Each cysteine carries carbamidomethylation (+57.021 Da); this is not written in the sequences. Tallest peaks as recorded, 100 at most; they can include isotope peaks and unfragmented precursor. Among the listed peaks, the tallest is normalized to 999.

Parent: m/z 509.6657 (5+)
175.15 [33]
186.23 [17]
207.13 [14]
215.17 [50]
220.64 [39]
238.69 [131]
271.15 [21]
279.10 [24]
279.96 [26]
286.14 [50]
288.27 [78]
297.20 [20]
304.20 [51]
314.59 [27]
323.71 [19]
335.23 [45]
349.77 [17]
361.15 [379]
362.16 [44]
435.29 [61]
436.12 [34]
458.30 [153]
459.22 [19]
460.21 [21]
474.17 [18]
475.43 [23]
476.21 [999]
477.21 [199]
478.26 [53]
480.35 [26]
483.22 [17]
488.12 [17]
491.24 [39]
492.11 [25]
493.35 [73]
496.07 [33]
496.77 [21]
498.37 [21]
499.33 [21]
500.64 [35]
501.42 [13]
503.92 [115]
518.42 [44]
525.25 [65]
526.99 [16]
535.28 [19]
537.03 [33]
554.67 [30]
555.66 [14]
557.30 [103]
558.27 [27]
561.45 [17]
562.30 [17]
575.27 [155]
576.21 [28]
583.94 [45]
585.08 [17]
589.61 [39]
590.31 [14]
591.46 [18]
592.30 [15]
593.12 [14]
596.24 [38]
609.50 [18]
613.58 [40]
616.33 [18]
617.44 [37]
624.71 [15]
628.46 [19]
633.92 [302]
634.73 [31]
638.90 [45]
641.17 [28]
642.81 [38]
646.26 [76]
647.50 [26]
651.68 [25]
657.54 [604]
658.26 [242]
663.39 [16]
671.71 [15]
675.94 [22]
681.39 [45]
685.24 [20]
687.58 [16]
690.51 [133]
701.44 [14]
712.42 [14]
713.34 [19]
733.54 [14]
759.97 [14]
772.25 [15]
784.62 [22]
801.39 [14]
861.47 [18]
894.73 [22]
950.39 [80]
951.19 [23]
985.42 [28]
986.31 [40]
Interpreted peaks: 175.15 y_1 +R; 361.15 y_3 +GE; 476.21 y_4 +D; 238.69 y_4++; 575.27 y_5 +V; 646.26 y_6 +A; 950.39 b_17++; 633.92 b_17+++; 690.51 b_19+++ +AV; 286.14 y_2-H2O; 458.30 y_4-H2O; 557.30 y_5-H2O; 657.54 b_18+++ or b_12-H2O++; 362.16 y_3 isotope; 459.22 y_4-H2O isotope; 477.21 y_4 isotope; 576.21 y_5 isotope
Putative peptide: AHLDRIEQVDGPVHAFLAVDGER [very high, 99%]
Modifications: none
Molecular formula: C111H174N34O35
Theoretical neutral mass: 2543.2881 Da
Precursor mass error: +1.6 ppm
Share of listed intensity explained: 58%
Bonds covered: 5 of 22
From protein: Glutamyl-tRNA(Gln) amidotransferase subunit A (gatA, A0A9X5LTY4)
Protein positions: 29-51

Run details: This one is from Cutibacterium granulosum DSM 20700. Peptides were produced with trypsin as the protease. Run on Orbitrap Fusion Lumos, fragmented with CID. Fragments were measured at unit resolution, so match them within 0.5 m/z.